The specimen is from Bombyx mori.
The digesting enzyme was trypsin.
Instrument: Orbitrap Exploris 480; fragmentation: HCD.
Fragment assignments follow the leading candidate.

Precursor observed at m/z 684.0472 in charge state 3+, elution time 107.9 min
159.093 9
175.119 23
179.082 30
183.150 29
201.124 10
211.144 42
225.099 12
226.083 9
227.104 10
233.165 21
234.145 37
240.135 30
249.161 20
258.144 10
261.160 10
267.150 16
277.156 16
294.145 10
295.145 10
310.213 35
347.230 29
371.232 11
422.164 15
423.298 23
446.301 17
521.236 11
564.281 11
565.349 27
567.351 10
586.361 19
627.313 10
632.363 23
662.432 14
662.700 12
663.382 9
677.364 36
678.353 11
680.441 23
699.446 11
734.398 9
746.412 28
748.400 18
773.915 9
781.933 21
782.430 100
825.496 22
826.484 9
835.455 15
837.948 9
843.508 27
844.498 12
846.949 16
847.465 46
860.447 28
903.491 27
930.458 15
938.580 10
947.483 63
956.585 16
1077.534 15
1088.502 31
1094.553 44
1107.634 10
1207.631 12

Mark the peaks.
y2: 234.145
y3: 347.230
y4: 446.301
y6: 632.363
y7: 746.412
y8: 860.447
y9: 947.483
y10: 1094.553
y11: 1207.631
b2: 258.144
b5: 567.351
b6: 680.441
b7: 843.508
b8: 956.585
y9-NH3: 930.458
y10-NH3: 1077.534
b2-H2O: 240.135
b6-H2O: 662.432
b7-H2O: 825.496
b7-NH3: 826.484
b8-H2O: 938.580
internal PLV: 310.213
internal PLVL: 423.298
internal PLVLY: 586.361
internal PLVLYL: 699.446

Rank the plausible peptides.
  EKPLVLYLFSNNGEVLSK	99%

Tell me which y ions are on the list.
y2, y3, y4, y6, y7, y8, y9, y10 and y11.

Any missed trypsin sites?
Zero.

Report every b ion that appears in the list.
b2, b5, b6, b7 and b8.

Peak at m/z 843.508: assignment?
The peak at m/z 843.508 is the ion b7, which here means the first 7 residues (EKPLVLY), charge 1+.